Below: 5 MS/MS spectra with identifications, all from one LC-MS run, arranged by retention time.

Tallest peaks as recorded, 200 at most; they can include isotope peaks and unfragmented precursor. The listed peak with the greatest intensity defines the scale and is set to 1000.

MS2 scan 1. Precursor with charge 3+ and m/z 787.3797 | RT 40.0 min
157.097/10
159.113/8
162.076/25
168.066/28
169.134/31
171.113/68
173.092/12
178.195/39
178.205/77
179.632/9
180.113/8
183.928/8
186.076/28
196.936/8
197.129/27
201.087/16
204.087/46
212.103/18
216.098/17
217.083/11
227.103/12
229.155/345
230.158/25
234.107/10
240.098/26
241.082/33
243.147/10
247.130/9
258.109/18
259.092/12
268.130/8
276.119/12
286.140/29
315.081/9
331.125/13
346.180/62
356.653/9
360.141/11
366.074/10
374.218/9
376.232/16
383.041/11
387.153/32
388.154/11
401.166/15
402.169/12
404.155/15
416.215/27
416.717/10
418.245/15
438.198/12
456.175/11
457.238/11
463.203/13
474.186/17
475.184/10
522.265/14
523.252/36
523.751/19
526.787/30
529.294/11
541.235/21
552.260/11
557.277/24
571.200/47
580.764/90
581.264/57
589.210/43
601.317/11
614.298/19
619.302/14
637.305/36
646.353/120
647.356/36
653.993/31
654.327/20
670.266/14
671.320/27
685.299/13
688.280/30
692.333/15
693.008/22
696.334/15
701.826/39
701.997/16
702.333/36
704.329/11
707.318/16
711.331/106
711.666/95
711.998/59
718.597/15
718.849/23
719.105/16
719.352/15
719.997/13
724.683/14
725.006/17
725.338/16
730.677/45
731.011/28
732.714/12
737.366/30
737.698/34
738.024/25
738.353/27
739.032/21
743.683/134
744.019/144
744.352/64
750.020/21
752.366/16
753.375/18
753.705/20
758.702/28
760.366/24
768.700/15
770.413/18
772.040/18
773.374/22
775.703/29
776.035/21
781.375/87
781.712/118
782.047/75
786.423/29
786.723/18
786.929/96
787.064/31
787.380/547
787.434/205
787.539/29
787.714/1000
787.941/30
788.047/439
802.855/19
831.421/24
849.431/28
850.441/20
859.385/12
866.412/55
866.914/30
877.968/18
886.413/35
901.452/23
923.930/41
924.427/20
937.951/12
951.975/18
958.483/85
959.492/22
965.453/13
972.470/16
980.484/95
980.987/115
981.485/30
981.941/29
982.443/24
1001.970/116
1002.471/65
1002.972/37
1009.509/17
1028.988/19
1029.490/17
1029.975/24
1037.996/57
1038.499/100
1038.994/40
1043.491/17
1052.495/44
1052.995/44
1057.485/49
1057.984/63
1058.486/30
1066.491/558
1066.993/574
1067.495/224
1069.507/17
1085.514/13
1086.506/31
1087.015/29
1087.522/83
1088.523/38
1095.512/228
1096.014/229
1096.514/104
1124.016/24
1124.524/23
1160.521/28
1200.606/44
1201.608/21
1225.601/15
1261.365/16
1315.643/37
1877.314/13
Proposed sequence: GLDDGTSRKDDIESDRIEEPL (confidence 0.99)
Peak annotations: 171.113 b2, 217.083 internal-ES, 227.103 internal-EP, 229.155 y2, 230.158 y2 M+1, 241.082 internal-EE-18, 259.092 internal-EE, 268.130 b3-18, 286.140 b3, 401.166 b4, 523.252 b10^2, 523.751 b10^2 M+1, 580.764 b11^2, 581.264 b11^2 M+1, 637.305 b12^2, 692.333 y18^3, 701.826 b13^2, 702.333 b13^2 M+1, 707.318 y12-17^2, 730.677 y19^3, 731.011 y19^3 M+1, 781.375 precursor-18^3, 781.712 precursor-18^3 M+1, 782.047 precursor-18^3 M+2, 787.380 precursor^3, 787.714 precursor^3 M+1, 788.047 precursor^3 M+2, 802.855 b15^2, 901.452 y15^2, 951.975 y16^2, 958.483 y8, 959.492 y8 M+1, 980.484 y17^2, 980.987 y17^2 M+1, 981.485 y17^2 M+2, 1001.970 b18^2, 1002.471 b18^2 M+1, 1002.972 b18^2 M+2, 1028.988 y18-18^2, 1029.490 y18-18^2 M+1, 1037.996 y18^2, 1038.499 y18^2 M+1, 1038.994 y18^2 M+2, 1057.485 b19-18^2, 1057.984 b19-18^2 M+1, 1058.486 b19-18^2 M+2, 1066.491 b19^2, 1066.993 b19^2 M+1, 1067.495 b19^2 M+2, 1069.507 y9-18, 1086.506 y19-18^2, 1087.015 y19-18^2 M+1, 1087.522 y9, 1088.523 y9 M+1, 1095.512 y19^2, 1096.014 y19^2 M+1, 1096.514 y19^2 M+2, 1160.521 b11, 1200.606 y10, 1201.608 y10 M+1, 1315.643 y11

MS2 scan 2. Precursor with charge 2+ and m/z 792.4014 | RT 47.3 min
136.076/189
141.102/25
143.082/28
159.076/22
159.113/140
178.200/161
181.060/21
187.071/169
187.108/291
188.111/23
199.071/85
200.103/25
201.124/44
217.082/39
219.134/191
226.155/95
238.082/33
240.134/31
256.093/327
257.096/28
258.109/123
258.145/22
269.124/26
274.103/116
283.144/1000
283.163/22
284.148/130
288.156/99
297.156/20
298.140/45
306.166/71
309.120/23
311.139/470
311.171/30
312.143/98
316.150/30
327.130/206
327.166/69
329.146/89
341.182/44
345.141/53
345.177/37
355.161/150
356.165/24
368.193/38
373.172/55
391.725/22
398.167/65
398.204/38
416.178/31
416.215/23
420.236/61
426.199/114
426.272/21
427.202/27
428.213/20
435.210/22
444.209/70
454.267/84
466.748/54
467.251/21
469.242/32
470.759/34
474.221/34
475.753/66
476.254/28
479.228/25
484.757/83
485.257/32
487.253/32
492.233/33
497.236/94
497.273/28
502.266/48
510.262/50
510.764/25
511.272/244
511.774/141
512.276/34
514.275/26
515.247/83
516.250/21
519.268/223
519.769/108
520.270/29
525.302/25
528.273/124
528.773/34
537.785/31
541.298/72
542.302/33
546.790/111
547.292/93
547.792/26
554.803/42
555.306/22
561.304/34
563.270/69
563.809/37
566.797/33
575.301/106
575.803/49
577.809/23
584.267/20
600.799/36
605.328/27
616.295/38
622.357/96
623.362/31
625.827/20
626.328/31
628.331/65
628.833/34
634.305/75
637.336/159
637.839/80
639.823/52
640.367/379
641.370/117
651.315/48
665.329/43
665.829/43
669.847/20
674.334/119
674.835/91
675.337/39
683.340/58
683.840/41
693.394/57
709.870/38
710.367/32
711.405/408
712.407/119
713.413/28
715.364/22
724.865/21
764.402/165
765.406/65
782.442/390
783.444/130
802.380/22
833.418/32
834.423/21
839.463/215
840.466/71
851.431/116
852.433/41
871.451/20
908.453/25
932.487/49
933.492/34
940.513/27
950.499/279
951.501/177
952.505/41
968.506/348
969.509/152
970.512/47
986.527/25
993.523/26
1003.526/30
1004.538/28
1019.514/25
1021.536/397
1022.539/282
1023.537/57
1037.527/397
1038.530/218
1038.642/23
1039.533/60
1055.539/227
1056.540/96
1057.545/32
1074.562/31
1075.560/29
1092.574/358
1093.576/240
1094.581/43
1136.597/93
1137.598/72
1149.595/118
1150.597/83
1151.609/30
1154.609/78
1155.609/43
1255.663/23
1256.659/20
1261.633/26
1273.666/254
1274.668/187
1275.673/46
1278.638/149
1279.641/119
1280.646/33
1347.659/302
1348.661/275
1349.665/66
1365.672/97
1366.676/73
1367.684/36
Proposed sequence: FYPKDISVAAGESVT (confidence 0.99)
Peak annotations: 136.076 imm Y, 143.082 internal-AA, 159.076 internal-GE-28, 159.113 internal-SV-28, 187.071 internal-GE, 187.108 internal-SV, 188.111 internal-SV M+1, 199.071 internal-ES-18, 200.103 internal-AAG, 201.124 y2-18, 217.082 internal-ES, 219.134 y2, 226.155 internal-PK, 240.134 internal-SVA-18, 256.093 internal-GES-18, 257.096 internal-GES-18 M+1, 258.109 internal-AGE, 258.145 internal-SVA, 274.103 internal-GES, 283.144 a2, 284.148 a2 M+1, 288.156 y3-18, 298.140 internal-DIS-18, 306.166 y3, 311.139 b2, 312.143 b2 M+1, 316.150 internal-DIS, 329.146 internal-AAGE, 341.182 internal-PKD, 345.141 internal-AGES, 373.172 internal-GESV, 435.210 y4, 454.267 internal-PKDI, 466.748 b8-18^2, 467.251 b8-18^2 M+1, 474.221 y5-18, 475.753 b8^2, 476.254 b8^2 M+1, 492.233 y5, 502.266 b9-18^2, 511.272 b9^2, 511.774 b9^2 M+1, 512.276 b9^2 M+2, 537.785 b10-18^2, 541.298 internal-PKDIS, 542.302 internal-PKDIS M+1, 546.790 b10^2, 547.292 b10^2 M+1, 547.792 b10^2 M+2, 563.270 y6, 575.301 b11^2, 575.803 b11^2 M+1, 616.295 y7-18, 628.331 y13-18^2, 628.833 y13-18^2 M+1, 634.305 y7, 637.336 y13^2, 637.839 y13^2 M+1, 639.823 b12^2, 640.367 internal-PKDISV, 641.370 internal-PKDISV M+1, 651.315 b5, 674.334 b13-18^2, 674.835 b13-18^2 M+1, 675.337 b13-18^2 M+2, 683.340 b13^2, 683.840 b13^2 M+1, 715.364 y8-18, 764.402 b6, 765.406 b6 M+1, 833.418 b7-18, 834.423 b7-18 M+1, 851.431 b7, 852.433 b7 M+1, 932.487 b8-18, 933.492 b8-18 M+1, 950.499 b8, 951.501 b8 M+1, 952.505 b8 M+2, 1003.526 b9-18, 1004.538 b9-18 M+1, 1021.536 b9, 1022.539 b9 M+1, 1023.537 b9 M+2, 1074.562 b10-18, 1075.560 b10-18 M+1, 1092.574 b10, 1093.576 b10 M+1, 1094.581 b10 M+2, 1149.595 b11, 1150.597 b11 M+1, 1151.609 b11 M+2, 1255.663 y13-18, 1256.659 y13-18 M+1, 1273.666 y13, 1274.668 y13 M+1, 1275.673 y13 M+2, 1278.638 b12, 1279.641 b12 M+1, 1280.646 b12 M+2, 1347.659 b13-18, 1348.661 b13-18 M+1, 1349.665 b13-18 M+2, 1365.672 b13, 1366.676 b13 M+1, 1367.684 b13 M+2

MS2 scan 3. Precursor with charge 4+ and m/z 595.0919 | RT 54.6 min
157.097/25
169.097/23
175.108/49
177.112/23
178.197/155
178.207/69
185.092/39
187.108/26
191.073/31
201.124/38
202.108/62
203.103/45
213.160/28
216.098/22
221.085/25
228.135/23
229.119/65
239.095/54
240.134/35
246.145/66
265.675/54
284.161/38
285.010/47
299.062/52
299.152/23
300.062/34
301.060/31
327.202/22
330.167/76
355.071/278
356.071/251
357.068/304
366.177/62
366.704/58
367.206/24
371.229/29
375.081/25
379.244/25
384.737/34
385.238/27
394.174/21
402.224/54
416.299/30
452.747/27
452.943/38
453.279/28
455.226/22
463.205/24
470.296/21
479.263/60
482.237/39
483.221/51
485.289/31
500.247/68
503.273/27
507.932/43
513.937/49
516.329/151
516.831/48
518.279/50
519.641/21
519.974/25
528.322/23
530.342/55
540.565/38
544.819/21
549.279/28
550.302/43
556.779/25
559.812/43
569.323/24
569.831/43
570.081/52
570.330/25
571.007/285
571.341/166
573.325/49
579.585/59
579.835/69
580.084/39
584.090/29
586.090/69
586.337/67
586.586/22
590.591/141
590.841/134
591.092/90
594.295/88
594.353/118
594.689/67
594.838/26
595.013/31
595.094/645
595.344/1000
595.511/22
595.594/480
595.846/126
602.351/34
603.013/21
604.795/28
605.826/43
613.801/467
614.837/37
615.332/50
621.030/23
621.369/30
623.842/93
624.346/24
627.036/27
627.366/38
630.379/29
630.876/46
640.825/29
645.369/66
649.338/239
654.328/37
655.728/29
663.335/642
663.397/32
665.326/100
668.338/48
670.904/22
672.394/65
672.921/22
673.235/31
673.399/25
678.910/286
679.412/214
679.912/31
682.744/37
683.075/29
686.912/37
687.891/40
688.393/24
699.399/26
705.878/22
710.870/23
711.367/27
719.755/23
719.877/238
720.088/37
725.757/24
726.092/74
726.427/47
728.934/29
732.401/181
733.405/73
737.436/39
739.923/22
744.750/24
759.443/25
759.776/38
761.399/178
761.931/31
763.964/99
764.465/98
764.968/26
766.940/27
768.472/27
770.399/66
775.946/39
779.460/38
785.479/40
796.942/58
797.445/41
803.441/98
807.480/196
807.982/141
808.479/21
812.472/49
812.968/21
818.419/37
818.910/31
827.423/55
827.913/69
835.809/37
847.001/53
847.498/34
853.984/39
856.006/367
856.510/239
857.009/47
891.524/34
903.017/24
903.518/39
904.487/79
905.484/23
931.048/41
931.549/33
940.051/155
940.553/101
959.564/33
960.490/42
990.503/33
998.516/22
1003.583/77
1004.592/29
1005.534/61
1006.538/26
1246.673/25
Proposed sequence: TTEKIVLAFKQITTASDNLRK (confidence 0.99)
Peak annotations: 175.108 a2, 185.092 b2-18, 203.103 b2, 265.675 y4^2, 366.704 y6^2, 367.206 y6^2 M+1, 371.229 internal-EKI, 402.224 y7^2, 416.299 y3, 452.747 y8^2, 470.296 internal-EKIV, 503.273 y9^2, 530.342 y4, 559.812 y10^2, 569.323 y15^3, 569.831 y20^4, 570.081 y20^4 M+1, 570.330 y20^4 M+2, 573.325 b5, 590.591 precursor-18^4, 590.841 precursor-17^4, 591.092 precursor-17^4 M+1, 595.094 precursor^4, 595.344 precursor^4 M+1, 595.594 precursor^4 M+2, 595.846 precursor^4 M+3, 602.351 y16^3, 614.837 y11-18^2, 615.332 y11-17^2, 621.369 b11-18^2, 623.842 y11^2, 624.346 y11^2 M+1, 630.379 b11^2, 645.369 y5, 672.394 b6, 673.399 b6 M+1, 682.744 y18^3, 683.075 y18^3 M+1, 686.912 b12^2, 687.891 y12^2, 688.393 y12^2 M+1, 725.757 y19^3, 732.401 y6, 733.405 y6 M+1, 737.436 b13^2, 759.443 y20^3, 759.776 y20^3 M+1, 785.479 b7, 796.942 y14^2, 797.445 y14^2 M+1, 803.441 y7, 903.017 y16^2, 903.518 y16^2 M+1, 904.487 y8, 905.484 y8 M+1, 959.564 y17^2, 1003.583 b9, 1004.592 b9 M+1, 1005.534 y9, 1006.538 y9 M+1, 1246.673 y11

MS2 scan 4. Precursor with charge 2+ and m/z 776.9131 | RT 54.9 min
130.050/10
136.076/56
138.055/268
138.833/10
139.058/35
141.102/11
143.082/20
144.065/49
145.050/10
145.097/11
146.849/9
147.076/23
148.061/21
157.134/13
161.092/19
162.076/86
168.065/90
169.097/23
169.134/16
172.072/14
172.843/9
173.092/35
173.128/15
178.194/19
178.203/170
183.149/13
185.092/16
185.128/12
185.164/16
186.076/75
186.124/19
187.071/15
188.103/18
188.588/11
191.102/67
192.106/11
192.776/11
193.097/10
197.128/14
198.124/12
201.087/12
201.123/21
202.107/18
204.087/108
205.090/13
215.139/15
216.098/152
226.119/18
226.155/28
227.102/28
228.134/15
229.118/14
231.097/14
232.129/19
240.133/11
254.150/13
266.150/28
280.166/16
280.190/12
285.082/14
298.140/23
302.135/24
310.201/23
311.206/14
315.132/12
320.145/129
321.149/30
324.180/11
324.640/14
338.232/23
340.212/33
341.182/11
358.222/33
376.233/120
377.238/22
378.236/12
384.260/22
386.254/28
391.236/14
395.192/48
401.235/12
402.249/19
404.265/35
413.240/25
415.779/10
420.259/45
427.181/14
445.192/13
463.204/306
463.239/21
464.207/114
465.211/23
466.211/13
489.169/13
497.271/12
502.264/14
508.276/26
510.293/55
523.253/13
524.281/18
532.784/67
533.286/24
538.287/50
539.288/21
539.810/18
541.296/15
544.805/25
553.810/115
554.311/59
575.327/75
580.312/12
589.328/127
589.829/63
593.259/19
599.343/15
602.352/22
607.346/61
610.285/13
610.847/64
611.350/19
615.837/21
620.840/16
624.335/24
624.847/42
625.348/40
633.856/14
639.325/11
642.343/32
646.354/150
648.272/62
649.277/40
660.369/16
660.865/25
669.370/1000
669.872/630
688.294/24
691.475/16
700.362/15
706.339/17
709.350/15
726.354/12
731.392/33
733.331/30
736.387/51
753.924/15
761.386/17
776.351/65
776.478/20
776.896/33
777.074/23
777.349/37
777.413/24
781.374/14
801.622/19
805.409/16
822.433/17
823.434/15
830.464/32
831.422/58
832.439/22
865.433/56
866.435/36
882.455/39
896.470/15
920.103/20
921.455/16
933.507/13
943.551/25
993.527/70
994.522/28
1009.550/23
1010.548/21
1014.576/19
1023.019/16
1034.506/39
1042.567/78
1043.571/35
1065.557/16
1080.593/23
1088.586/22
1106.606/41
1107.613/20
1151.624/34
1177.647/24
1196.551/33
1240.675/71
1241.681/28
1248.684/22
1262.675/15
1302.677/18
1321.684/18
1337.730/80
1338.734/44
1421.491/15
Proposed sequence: TNPPAELVEEKIAAA (confidence 0.99)
Peak annotations: 143.082 y2-18, 161.092 y2, 188.103 a2, 216.098 b2, 232.129 y3, 266.150 internal-PPA, 298.140 internal-PAE, 384.260 internal-KIAA, 395.192 internal-PPAE, 413.240 internal-AELV, 508.276 internal-PPAEL, 510.293 internal-PAELV, 593.259 b6-17, 602.352 y6, 607.346 internal-PPAELV, 610.285 b6, 620.840 y12^2, 660.369 y13-18^2, 660.865 y13-18^2 M+1, 669.370 y13^2, 669.872 y13^2 M+1, 706.339 b7-17, 731.392 y7, 805.409 b8-17, 822.433 b8, 823.434 b8 M+1, 830.464 y8, 943.551 y9, 1240.675 y12, 1241.681 y12 M+1, 1321.684 b12, 1337.730 y13, 1338.734 y13 M+1

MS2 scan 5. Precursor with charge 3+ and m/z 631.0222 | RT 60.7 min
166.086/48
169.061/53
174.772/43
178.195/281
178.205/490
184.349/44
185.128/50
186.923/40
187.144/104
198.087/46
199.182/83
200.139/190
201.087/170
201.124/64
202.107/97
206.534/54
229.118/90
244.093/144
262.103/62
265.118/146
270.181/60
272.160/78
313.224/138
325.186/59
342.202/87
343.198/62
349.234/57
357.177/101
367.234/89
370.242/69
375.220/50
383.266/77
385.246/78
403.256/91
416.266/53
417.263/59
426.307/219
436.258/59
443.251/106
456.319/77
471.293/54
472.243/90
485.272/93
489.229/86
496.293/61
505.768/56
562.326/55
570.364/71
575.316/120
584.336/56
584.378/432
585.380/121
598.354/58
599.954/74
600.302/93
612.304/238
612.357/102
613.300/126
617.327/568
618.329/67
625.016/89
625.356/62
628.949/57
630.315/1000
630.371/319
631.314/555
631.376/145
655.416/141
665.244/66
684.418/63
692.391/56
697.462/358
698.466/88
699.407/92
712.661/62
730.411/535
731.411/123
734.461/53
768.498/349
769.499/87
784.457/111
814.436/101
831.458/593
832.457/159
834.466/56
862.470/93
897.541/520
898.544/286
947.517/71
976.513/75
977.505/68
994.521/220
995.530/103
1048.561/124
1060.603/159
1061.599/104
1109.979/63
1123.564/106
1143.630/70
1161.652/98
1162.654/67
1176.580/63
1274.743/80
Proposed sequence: AKIISAIAEYTIKINEGG (confidence 0.99)
Peak annotations: 185.128 internal-AI, 200.139 b2, 201.087 internal-AE, 201.124 internal-IS, 244.093 y3-18, 262.103 y3, 265.118 internal-YT, 272.160 internal-ISA, 313.224 b3, 343.198 internal-SAIA, 349.234 b7^2, 357.177 internal-INE, 385.246 internal-IISA, 426.307 b4, 456.319 internal-TIKI, 485.272 internal-KINE, 489.229 y5, 584.378 b6, 585.380 b6 M+1, 600.302 y6-17, 617.327 y6, 618.329 y6 M+1, 625.016 precursor-18^3, 625.356 precursor-18^3 M+1, 697.462 b7, 698.466 b7 M+1, 730.411 y7, 731.411 y7 M+1, 768.498 b8, 769.499 b8 M+1, 814.436 y8-17, 831.458 y8, 832.457 y8 M+1, 897.541 b9, 898.544 b9 M+1, 976.513 y9-18, 994.521 y9, 995.530 y9 M+1, 1060.603 b10, 1061.599 b10 M+1, 1123.564 y10, 1161.652 b11, 1162.654 b11 M+1, 1176.580 y11-18, 1274.743 b12

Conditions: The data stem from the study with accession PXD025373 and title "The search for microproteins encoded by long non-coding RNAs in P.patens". The sample was taken from Physcomitrium patens. Endogenous peptide extraction as described previously; LC-MS/MS on a Q Exactive HF. The sample: material: gametophore; extract: endogenous peptides. The spectra come from peptides that were not subjected to protease digestion. Note that the data were acquired on Q Exactive HF with HCD fragmentation.